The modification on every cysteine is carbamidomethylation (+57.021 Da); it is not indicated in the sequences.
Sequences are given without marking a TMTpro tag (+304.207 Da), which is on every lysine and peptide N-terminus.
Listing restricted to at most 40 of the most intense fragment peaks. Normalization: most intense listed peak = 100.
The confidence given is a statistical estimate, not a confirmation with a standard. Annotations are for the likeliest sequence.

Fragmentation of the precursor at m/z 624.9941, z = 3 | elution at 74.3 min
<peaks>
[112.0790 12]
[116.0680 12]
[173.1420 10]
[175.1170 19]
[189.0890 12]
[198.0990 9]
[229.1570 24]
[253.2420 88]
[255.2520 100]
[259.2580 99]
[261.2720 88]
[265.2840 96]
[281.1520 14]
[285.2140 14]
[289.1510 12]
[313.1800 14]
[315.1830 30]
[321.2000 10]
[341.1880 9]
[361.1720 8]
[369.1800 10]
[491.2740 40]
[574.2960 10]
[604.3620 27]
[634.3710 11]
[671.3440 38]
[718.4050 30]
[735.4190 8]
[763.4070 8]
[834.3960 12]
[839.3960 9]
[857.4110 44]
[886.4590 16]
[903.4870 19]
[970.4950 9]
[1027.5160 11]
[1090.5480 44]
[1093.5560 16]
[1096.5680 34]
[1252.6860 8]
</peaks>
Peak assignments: {"175.1170": "y1", "574.2960": "y5", "671.3440": "y6", "857.4110": "y8", "970.4950": "y9", "1027.5160": "y10", "491.2740": "b2", "604.3620": "b3", "718.4050": "b4", "903.4870": "b6", "839.3960": "y8-H2O", "886.4590": "b6-NH3"}
Candidate sequences: {"ADLNQGIGEPQSPSR": "very strong, 99%"}
Precursor error: -3.1 ppm; Share of listed intensity explained: 25%; Bonds covered: 9 of 14

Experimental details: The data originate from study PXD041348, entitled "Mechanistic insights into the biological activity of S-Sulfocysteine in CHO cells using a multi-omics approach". Taxonomy: Cricetulus griseus. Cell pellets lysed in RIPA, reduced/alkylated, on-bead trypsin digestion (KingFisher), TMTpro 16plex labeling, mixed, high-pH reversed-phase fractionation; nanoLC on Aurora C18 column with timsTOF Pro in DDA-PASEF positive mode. Recorded for this sample: run type: fraction series; strain: CHO-K1 GS; material: cells; extract: tryptic peptides, high pH reversed-phase fraction; fraction: fraction 1. The proteins underwent trypsin digestion. Data were collected on timsTOF Pro.